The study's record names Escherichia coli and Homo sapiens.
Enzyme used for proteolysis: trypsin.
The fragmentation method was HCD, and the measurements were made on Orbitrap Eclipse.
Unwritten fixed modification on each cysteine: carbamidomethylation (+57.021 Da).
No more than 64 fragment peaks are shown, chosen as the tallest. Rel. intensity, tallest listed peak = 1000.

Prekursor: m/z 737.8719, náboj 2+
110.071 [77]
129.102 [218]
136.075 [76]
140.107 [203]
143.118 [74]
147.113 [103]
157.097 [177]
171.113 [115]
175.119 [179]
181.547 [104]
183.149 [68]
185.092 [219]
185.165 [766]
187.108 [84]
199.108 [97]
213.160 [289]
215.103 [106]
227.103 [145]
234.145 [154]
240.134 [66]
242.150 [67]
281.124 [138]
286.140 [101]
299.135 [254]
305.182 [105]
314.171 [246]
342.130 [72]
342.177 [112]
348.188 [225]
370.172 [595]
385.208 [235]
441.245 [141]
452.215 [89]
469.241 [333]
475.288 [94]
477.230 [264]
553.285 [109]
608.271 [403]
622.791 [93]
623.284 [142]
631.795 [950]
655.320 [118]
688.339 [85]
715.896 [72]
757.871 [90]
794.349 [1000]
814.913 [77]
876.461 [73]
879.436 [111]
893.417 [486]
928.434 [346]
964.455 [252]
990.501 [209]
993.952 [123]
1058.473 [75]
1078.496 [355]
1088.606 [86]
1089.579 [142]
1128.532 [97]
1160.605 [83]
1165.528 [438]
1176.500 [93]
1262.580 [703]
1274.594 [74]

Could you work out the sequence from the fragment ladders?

The neutral mass is 1473.729 Da for the 2+ precursor at m/z 737.8719.

y series, C-terminal end first, starting from the mass of water plus a proton (19.018):
y1 147.113: +128.095 = K
y2 234.145: +87.032 = S
y3 348.188: +114.043 = N
y4 477.230: +129.042 = E
y5 608.271: +131.041 = M
y6 794.349: +186.078 = W
y7 893.417: +99.068 = V
y8 964.455: +71.038 = A
y9 1078.496: +114.041 = N
y10 1165.528: +87.032 = S
y11 1262.580: +97.052 = P
Gap between the last y ion and the whole peptide (MH+): 212.16 = a gap that may be L/I + V (this step gives no order)

These steps get as far as <gap 212.16>PSNAVWMENSK, leaving the gaps open.

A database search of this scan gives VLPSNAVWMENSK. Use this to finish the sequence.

VL accounts for the 212.16 gap (calc. 212.152).
Total: 1473.729 Da calculated, 1473.729 Da from the precursor.

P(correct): 0.99
Peak assignments: 147.113 [y1 +K]; 234.145 [y2 +S]; 348.188 [y3 +N]; 477.230 [y4 +E]; 608.271 [y5 +M]; 794.349 [y6 +W]; 893.417 [y7 +V]; 964.455 [y8 +A]; 1078.496 [y9 +N]; 1165.528 [y10 +S]; 1262.580 [y11 +P]; 631.795 [y11++]; 688.339 [y12++ +L]; 213.160 [b2 +VL]; 129.102 [y1-H2O]; 622.791 [y11-H2O++]; 623.284 [y11-NH3++]; 185.165 [a2]; 143.118 [int. AV-CO]; 157.097 [int. PS-CO]; 171.113 [int. AV]; 185.092 [int. PS]; 281.124 [int. PSN-H2O]; 299.135 [int. PSN]; 370.172 [int. PSNA]; 469.241 [int. PSNAV]; 655.320 [int. PSNAVW]
Looks chimeric with: VDVAVNCAGIAVASK (2+), giving 215.103 [b2]; 305.182 [y3]; 314.171 [b3]; 385.208 [b4]; 475.288 [y5]; 876.461 [y9]; 990.501 [y10]; 1089.579 [y11]; 1160.605 [y12]